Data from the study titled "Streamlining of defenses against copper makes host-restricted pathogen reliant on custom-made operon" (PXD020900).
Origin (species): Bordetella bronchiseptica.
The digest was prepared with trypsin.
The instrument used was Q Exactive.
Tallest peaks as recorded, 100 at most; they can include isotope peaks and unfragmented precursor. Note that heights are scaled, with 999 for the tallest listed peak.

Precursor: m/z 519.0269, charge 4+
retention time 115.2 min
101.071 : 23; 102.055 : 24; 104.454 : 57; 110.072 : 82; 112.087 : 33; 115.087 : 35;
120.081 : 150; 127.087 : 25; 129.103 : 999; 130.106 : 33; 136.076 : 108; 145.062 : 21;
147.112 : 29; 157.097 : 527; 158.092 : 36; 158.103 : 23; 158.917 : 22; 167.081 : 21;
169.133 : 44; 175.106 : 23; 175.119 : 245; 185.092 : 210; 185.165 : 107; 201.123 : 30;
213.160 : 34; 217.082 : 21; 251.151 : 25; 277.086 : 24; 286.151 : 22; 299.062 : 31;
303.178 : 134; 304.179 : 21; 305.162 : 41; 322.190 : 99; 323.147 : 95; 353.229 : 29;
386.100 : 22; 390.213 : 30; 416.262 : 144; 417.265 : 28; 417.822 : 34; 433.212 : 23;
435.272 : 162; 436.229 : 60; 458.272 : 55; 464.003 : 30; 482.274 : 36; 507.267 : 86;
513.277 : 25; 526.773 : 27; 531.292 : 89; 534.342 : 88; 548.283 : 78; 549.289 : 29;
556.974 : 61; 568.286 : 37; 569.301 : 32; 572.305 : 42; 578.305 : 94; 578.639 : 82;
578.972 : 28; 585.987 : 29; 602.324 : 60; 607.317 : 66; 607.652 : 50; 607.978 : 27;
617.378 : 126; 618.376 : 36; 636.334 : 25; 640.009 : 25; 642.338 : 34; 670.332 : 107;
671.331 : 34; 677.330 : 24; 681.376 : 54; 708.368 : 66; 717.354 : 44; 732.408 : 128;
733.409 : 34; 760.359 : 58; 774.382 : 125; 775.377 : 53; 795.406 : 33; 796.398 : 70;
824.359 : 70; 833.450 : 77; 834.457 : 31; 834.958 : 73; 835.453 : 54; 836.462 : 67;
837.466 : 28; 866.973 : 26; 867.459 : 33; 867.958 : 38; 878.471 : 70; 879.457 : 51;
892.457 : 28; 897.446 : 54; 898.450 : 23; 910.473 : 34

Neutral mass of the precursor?
2072.078 Da, obtained as 4 × (m/z − 1.00728).

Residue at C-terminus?
Arginine, written R.

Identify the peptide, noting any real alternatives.
1) GVPSPVREPEKTDM[+15.9949]VIFR [99%]

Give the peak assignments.
175.119  y(1)
322.190  y(2)
435.272  y(3)
534.342  y(4)
681.376  y(5)
796.398  y(6)
897.446  y(7)
513.277  y(8)^2
578.305  y(14)^3
910.473  y(15)^2
607.317  y(15)^3
157.097  b(2)
158.092  y(1)-17
304.179  y(2)-18
305.162  y(2)-17
617.378  y(5)-64
732.408  y(6)-64
833.450  y(7)-64
878.471  y(15)-64^2
867.459  b(16)-18^2
129.103  a(2)
167.081  internal-PS-18
185.092  internal-PS
185.165  internal-VI-28
213.160  internal-VI
217.082  internal-TD
286.151  internal-RE
353.229  internal-PVR
482.274  internal-PVRE
708.368  internal-PVREPE
102.055  Imm-E
112.087  Imm-R-17
120.081  Imm-F
130.106  a(2)+i
578.639  y(14)^3+i
578.972  y(14)^3+2i
607.652  y(15)^3+i
618.376  y(5)-64+i
733.409  y(6)-64+i
834.457  y(7)-64+i
867.958  b(16)-18^2+i
898.450  y(7)+i
Probable second peptide in the scan: ANHLAYIGDADIGAR, charge 3, m/z 519.60; its peaks: y(3) 303.178, b(3) 323.147, y(4) 416.262, b(4) 436.229, b(5) 507.267, y(5) 531.292, y(6) 602.324, b(6) 670.332, y(7) 717.354